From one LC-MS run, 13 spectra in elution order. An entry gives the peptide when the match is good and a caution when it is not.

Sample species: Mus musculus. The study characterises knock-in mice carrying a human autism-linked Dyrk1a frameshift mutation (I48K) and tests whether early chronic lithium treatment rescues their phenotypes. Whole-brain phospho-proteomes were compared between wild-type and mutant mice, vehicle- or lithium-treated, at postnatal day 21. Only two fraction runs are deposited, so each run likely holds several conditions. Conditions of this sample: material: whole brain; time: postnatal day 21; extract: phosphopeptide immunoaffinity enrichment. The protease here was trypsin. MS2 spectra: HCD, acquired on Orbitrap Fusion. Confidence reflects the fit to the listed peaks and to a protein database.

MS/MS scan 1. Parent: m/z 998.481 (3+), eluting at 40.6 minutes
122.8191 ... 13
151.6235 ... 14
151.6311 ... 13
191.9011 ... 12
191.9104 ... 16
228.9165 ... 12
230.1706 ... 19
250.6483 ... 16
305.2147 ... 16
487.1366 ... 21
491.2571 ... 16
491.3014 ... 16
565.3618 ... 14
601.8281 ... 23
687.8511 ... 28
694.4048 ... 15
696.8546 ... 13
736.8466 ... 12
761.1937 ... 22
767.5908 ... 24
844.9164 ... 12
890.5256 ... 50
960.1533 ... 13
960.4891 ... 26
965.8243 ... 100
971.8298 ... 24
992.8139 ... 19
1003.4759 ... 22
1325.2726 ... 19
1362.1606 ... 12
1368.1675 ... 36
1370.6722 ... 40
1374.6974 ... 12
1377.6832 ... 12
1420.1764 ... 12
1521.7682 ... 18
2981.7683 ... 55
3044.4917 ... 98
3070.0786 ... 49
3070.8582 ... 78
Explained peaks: 305.2147 is whole tag; 565.3618 is y2; 601.8281 is b9-H3PO4^2; 687.8511 is b11-H3PO4^2; 694.4048 is y3; 844.9164 is b14-H3PO4^2; 890.5256 is y5; 965.8243 is precursor-H3PO4^3; 992.8139 is precursor-NH3^3; 1003.4759 is b17-H3PO4^2; 1374.6974 is b11-H3PO4; 1521.7682 is y11
First choice: [TMTpro]-GTVT[Phospho]GERQSGDGQESTEPVENK[TMTpro]
Chance of being right: 40%
Could also be: [TMTpro]-GT[Phospho]VTGERQSGDGQESTEPVENK[TMTpro] - 25%; [TMTpro]-GTVTGERQS[Phospho]GDGQESTEPVENK[TMTpro] - 25%
Positional isomers that this scan does not fully resolve.
Protein: Protein CASC3 (Casc3, Q8K3W3)

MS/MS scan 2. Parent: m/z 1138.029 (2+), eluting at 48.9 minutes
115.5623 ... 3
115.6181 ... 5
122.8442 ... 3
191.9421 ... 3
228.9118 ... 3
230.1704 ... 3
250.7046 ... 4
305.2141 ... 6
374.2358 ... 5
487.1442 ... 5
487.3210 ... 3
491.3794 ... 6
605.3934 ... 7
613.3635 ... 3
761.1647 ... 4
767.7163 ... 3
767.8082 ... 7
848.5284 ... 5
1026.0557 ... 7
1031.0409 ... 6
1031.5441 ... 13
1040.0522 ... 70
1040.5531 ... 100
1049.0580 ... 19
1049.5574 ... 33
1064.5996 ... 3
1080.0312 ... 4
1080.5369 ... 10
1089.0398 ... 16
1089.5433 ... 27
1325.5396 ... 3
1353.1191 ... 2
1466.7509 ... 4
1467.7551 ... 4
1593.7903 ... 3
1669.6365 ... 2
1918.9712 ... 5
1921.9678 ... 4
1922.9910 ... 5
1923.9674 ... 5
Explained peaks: 305.2141 is whole tag; 487.3210 is b2-H3PO4; 605.3934 is y3; 848.5284 is y5; 1064.5996 is y7; 1089.0398 is precursor-H3PO4^2; 1089.5433 is precursor-H3PO4^2+i; 1466.7509 is y11; 1467.7551 is y11+i
First choice: [TMTpro]-S[Phospho]LGS[Phospho]GESESESRPGK[TMTpro]
Chance of being right: 80%
Could also be: [TMTpro]-S[Phospho]LGSGES[Phospho]ESESRPGK[TMTpro] - 10%
Positional isomers that this scan does not fully resolve.
Protein: Regulator of G-protein signaling 14 (Rgs14, P97492)

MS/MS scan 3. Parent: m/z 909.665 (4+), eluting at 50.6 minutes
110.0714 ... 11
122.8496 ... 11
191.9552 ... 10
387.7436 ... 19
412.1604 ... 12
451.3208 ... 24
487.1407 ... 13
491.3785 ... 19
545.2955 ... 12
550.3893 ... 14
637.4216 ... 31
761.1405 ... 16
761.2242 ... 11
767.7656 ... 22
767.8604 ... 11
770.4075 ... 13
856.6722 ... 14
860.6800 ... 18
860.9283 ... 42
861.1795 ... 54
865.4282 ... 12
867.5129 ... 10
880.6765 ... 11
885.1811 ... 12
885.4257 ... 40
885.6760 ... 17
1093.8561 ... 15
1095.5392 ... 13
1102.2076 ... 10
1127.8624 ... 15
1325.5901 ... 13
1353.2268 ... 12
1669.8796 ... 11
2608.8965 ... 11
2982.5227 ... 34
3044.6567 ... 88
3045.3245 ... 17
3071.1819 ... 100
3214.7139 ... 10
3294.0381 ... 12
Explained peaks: 110.0714 is Imm-H; 387.7436 is y4^2; 451.3208 is y1; 545.2955 is y7^2; 550.3893 is y2; 637.4216 is y3; 770.4075 is b9^2; 885.1811 is precursor-H3PO4^4; 885.4257 is precursor-H3PO4^4+i; 885.6760 is precursor-H3PO4^4+2i
First choice: [TMTpro]-GEAEK[TMTpro]EEGTVGS[Phospho]GDS[Phospho]SEEGEEHSVK[TMTpro]
Chance of being right: 30%
Could also be: [TMTpro]-GEAEK[TMTpro]EEGTVGS[Phospho]GDSS[Phospho]EEGEEHSVK[TMTpro] - 25%; [TMTpro]-GEAEK[TMTpro]EEGTVGSGDS[Phospho]S[Phospho]EEGEEHSVK[TMTpro] - 25%
Positional isomers that this scan does not fully resolve.
Protein: HIRA-interacting protein 3 (Hirip3, Q8BLH7)

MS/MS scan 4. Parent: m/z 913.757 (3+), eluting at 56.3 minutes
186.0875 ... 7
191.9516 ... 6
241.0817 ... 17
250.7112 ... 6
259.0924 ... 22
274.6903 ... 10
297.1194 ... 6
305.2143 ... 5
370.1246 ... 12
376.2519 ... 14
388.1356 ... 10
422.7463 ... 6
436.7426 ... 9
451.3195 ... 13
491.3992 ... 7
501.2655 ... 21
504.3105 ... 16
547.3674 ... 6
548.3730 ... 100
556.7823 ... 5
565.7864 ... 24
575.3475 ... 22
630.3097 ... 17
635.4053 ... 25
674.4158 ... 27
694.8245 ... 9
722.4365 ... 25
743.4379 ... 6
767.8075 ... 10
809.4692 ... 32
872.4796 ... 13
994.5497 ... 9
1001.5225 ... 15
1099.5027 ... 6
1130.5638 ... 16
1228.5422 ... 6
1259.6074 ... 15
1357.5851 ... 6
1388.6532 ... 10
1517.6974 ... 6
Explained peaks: 186.0875 is int(GQ); 241.0817 is int(EE-H2O); 259.0924 is int(EE); 274.6903 is y2^2; 305.2143 is whole tag; 370.1246 is int(EEE-H2O); 376.2519 is b1; 388.1356 is int(EEE); 451.3195 is y1; 504.3105 is b2; 548.3730 is y2; 575.3475 is b3; 635.4053 is y3; 674.4158 is b4; 722.4365 is y4; 743.4379 is b5-H3PO4; 809.4692 is y5; 872.4796 is b6-H3PO4; 994.5497 is y7; 1001.5225 is b7-H3PO4; 1099.5027 is b7; 1130.5638 is b8-H3PO4; 1228.5422 is b8; 1259.6074 is b9-H3PO4; 1357.5851 is b9; 1388.6532 is b10-H3PO4; 1517.6974 is b11-H3PO4
First choice: [TMTpro]-AQAVS[Phospho]EEEEEEEGQSSSPK[TMTpro] via the M+1 peak
Chance of being right: 90%
Theoretical neutral mass: 2737.2464 Da

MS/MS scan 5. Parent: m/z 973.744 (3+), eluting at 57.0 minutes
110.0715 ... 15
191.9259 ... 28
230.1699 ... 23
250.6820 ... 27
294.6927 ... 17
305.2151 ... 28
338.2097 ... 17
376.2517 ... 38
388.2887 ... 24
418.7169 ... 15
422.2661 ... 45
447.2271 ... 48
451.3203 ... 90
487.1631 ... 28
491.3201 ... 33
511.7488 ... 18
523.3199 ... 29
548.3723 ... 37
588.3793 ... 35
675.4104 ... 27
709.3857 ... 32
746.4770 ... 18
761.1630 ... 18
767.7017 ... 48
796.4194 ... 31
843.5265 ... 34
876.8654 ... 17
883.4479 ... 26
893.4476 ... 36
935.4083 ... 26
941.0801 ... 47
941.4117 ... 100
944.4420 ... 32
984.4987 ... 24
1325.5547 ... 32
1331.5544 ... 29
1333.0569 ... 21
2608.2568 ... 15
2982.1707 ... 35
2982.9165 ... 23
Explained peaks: 110.0715 is Imm-H; 294.6927 is y2^2; 305.2151 is whole tag; 338.2097 is y3^2; 376.2517 is b1; 451.3203 is y1; 523.3199 is b2; 588.3793 is y2; 675.4104 is y3; 709.3857 is b4; 796.4194 is b5; 883.4479 is b6; 984.4987 is b7
First choice: [TMTpro]-AFGESSTES[Phospho]DEDEEEGC[Carbamidomethyl]SHK[TMTpro] via the M+1 peak
Chance of being right: 90%
Theoretical neutral mass: 2917.2094 Da

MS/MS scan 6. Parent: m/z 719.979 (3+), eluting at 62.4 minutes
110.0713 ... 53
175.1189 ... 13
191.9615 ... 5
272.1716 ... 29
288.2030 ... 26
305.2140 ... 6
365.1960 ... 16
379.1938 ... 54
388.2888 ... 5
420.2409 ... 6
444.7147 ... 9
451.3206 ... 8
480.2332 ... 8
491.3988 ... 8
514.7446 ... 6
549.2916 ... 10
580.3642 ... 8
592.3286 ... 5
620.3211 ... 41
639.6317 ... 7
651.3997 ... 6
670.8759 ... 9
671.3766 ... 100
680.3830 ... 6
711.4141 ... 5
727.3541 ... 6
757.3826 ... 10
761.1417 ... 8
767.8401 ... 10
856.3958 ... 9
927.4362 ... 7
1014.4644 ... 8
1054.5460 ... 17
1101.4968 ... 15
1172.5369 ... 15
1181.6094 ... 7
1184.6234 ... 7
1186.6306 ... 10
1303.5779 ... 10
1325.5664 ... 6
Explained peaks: 110.0713 is Imm-H; 175.1189 is y1; 272.1716 is y2; 305.2140 is whole tag; 379.1938 is b4^2; 420.2409 is b1; 444.7147 is b5^2; 480.2332 is b6^2; 514.7446 is b7-H2O^2; 592.3286 is a3; 620.3211 is b3; 727.3541 is y6-H3PO4; 757.3826 is b4; 856.3958 is y7-H3PO4; 927.4362 is y8-H3PO4; 1014.4644 is y9-H3PO4; 1101.4968 is y10-H3PO4; 1172.5369 is y11-H3PO4; 1303.5779 is y12-H3PO4
First choice: [TMTpro]-DEAHMASSAEEAWS[Phospho]PR
Chance of being right: 98%
Theoretical neutral mass: 2156.9159 Da | Protein: Erythrocyte membrane protein band 4.1 like 1 (Epb41l1, E9PV14)

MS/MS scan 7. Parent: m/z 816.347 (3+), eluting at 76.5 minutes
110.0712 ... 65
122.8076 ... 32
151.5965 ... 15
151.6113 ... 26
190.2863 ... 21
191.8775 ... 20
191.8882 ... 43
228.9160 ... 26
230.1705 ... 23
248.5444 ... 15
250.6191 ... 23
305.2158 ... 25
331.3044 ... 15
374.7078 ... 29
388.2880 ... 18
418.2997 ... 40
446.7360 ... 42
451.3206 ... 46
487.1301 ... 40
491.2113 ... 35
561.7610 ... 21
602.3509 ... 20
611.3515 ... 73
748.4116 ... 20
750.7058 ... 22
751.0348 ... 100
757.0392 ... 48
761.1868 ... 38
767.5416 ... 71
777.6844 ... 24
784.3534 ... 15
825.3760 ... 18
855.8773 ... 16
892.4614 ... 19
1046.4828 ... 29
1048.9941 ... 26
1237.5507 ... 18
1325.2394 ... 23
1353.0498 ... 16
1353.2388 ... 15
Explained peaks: 110.0712 is Imm-H; 305.2158 is whole tag; 374.7078 is y3^2; 418.2997 is b1; 446.7360 is y5^2; 451.3206 is y1; 561.7610 is y7^2; 602.3509 is b3-H3PO4; 611.3515 is y2; 748.4116 is y3; 825.3760 is y12-H3PO4^2; 892.4614 is y5; 1237.5507 is y8
First choice: [TMTpro]-LS[Phospho]DLS[Phospho]TEDDDSGHC[Carbamidomethyl]K[TMTpro]
Chance of being right: 80%
Could also be: [TMTpro]-LS[Phospho]DLST[Phospho]EDDDSGHC[Carbamidomethyl]K[TMTpro] - 15%
Positional isomers that this scan does not fully resolve.

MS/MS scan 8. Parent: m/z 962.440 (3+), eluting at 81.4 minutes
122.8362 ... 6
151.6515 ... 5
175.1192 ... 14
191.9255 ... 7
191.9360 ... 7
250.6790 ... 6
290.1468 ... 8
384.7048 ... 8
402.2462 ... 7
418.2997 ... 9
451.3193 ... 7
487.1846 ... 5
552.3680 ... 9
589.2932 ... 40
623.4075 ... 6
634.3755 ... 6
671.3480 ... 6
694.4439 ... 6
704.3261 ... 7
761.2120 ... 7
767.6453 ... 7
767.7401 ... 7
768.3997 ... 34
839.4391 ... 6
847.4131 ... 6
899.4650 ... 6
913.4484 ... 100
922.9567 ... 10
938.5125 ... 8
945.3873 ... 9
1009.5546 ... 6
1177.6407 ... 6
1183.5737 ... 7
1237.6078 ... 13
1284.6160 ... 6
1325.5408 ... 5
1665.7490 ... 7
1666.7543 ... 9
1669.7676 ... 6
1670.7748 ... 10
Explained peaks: 175.1192 is y1; 384.7048 is y8^2; 402.2462 is y4; 671.3480 is y7; 768.3997 is y8; 839.4391 is y9; 847.4131 is b6-H3PO4; 945.3873 is b6; 1183.5737 is y13; 1284.6160 is y14; 1669.7676 is y19; 1670.7748 is y19+i
First choice: [TMTpro]-S[Phospho]ASDAELSAGAEGATGSEAAPPGDLGGR
Chance of being right: 45%
Could also be: [TMTpro]-SAS[Phospho]DAELSAGAEGATGSEAAPPGDLGGR - 45%
Positional isomers that this scan does not fully resolve.
Protein: NEDD4 family-interacting protein 2 (Ndfip2, Q91ZP6)

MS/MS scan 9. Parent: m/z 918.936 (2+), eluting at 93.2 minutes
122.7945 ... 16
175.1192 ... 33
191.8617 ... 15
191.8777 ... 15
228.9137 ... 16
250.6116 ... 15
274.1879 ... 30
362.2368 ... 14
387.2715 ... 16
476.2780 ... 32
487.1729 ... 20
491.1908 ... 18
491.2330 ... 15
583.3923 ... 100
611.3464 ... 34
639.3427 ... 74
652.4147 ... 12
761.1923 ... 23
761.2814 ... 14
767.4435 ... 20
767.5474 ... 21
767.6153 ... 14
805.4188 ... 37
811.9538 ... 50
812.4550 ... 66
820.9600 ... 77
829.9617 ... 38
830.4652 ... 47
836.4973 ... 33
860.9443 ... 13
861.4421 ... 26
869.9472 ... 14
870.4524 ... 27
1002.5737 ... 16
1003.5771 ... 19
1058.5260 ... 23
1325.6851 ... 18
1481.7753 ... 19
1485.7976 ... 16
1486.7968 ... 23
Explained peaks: 175.1192 is y1; 274.1879 is y2; 362.2368 is b1; 387.2715 is y3; 476.2780 is b2; 583.3923 is y5; 611.3464 is a3; 639.3427 is b3; 652.4147 is y6-H3PO4; 805.4188 is b5-H3PO4; 836.4973 is y8-H3PO4; 869.9472 is precursor-H3PO4^2; 870.4524 is precursor-H3PO4^2+i
First choice: [TMTpro]-GNYPS[Phospho]PSS[Phospho]PVIVR
Chance of being right: 95%
Theoretical neutral mass: 1835.8545 Da | Protein: Unconventional myosin-IXa (Myo9a, Q8C170)

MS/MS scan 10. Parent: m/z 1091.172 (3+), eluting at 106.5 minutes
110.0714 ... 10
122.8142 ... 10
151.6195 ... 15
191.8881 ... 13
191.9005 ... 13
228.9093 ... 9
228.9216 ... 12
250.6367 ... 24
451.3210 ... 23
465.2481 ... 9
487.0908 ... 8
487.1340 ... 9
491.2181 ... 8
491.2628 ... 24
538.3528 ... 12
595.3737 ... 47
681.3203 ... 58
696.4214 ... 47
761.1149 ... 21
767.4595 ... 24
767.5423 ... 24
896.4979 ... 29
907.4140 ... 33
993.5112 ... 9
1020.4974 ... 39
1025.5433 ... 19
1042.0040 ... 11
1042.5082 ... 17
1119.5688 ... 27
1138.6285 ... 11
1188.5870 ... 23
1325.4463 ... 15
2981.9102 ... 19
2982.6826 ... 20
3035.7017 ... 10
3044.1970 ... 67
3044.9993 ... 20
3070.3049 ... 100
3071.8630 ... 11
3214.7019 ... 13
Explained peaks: 451.3210 is y1; 465.2481 is b1; 538.3528 is y2; 595.3737 is y3; 681.3203 is b3; 696.4214 is y4; 767.4595 is y5; 896.4979 is y6; 907.4140 is b5; 1020.4974 is b6; 1025.5433 is y7; 1119.5688 is b7; 1138.6285 is y8; 1188.5870 is b8-H3PO4
First choice: [TMTpro]-C[Carbamidomethyl]TDPELVS[Phospho]PDSGC[Carbamidomethyl]ETTLEEATGSK[TMTpro]
Chance of being right: 85%
Could also be: [TMTpro]-C[Carbamidomethyl]TDPELVSPDS[Phospho]GC[Carbamidomethyl]ETTLEEATGSK[TMTpro] - 5%
Positional isomers that this scan does not fully resolve.
Theoretical neutral mass: 3270.4806 Da | Protein: Erythrocyte membrane protein band 4.1 like 1 (Epb41l1, E9PV14)

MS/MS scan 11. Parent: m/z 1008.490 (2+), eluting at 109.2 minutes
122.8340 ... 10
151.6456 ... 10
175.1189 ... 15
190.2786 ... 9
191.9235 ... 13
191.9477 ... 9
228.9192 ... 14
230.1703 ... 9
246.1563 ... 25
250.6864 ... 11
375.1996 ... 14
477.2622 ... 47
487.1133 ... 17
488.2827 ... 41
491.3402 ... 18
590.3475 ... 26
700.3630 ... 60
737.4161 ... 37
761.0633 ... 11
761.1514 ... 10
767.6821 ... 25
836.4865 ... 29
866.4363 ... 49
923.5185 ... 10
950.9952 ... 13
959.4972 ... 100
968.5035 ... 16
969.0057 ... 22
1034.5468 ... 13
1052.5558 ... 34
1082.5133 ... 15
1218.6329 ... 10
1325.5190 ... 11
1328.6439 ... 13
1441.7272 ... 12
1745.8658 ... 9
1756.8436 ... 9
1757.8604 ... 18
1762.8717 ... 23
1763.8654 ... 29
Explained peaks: 175.1189 is y1; 246.1563 is y2; 375.1996 is y3; 477.2622 is b2; 488.2827 is y4; 590.3475 is b3; 700.3630 is y6; 737.4161 is b4; 836.4865 is b5; 866.4363 is y8-H3PO4; 923.5185 is b6; 959.4972 is precursor-H3PO4^2; 1034.5468 is b7-H2O; 1052.5558 is b7; 1082.5133 is y10-H3PO4; 1218.6329 is b9-H3PO4; 1328.6439 is y12-H3PO4; 1441.7272 is y13-H3PO4
First choice: [TMTpro]-GDIFVSEPS[Phospho]PDLEAR
Chance of being right: 99%
Theoretical neutral mass: 2014.9573 Da | Protein: Tectonin beta-propeller repeat-containing protein 1 (Tecpr1, Q80VP0)

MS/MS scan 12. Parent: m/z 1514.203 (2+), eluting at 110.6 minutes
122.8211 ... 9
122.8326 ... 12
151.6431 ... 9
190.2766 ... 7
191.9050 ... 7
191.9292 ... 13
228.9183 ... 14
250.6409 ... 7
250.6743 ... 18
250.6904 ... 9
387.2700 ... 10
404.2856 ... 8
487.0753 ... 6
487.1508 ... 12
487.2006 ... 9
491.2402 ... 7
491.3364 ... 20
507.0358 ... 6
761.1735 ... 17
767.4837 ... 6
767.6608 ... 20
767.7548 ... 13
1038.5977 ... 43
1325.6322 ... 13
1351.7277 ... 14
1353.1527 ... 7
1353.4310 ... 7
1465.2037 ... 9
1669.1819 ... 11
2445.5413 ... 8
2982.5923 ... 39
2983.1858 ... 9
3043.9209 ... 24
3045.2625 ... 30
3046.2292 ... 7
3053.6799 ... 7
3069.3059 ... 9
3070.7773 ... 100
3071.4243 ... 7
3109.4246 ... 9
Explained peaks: 387.2700 is y3; 404.2856 is b1; 1038.5977 is y9; 1351.7277 is y12; 1465.2037 is precursor-H3PO4^2
First choice: [TMTpro]-VDENENC[Carbamidomethyl]SSLGS[Phospho]PSEPPQTLDLVR
Chance of being right: 35%
Could also be: [TMTpro]-VDENENC[Carbamidomethyl]S[Phospho]SLGSPSEPPQTLDLVR - 10%; [TMTpro]-VDENENC[Carbamidomethyl]SS[Phospho]LGSPSEPPQTLDLVR - 10%
Positional isomers that this scan does not fully resolve.

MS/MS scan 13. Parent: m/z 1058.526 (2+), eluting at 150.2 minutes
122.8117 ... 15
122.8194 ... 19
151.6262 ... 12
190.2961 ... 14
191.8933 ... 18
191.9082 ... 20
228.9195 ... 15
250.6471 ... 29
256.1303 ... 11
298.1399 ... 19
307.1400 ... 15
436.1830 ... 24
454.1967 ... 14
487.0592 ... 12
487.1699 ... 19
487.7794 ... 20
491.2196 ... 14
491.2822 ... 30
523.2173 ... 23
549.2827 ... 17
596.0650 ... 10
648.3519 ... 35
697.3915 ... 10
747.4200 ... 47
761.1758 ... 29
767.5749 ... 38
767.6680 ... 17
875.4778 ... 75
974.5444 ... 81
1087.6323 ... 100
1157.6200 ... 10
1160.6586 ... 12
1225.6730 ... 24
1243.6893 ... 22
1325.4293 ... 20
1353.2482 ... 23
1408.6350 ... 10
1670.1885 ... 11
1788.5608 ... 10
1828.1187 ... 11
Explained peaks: 298.1399 is int(PAE); 549.2827 is b2; 648.3519 is b3; 747.4200 is b4; 875.4778 is b5; 974.5444 is b6; 1087.6323 is b7; 1243.6893 is b9-H3PO4
First choice: [TMTpro]-EDVVQVLSS[Phospho]PAESSSVV
Chance of being right: 70%
Could also be: [TMTpro]-EDVVQVLSSPAES[Phospho]SSVV - 5%
Positional isomers that this scan does not fully resolve.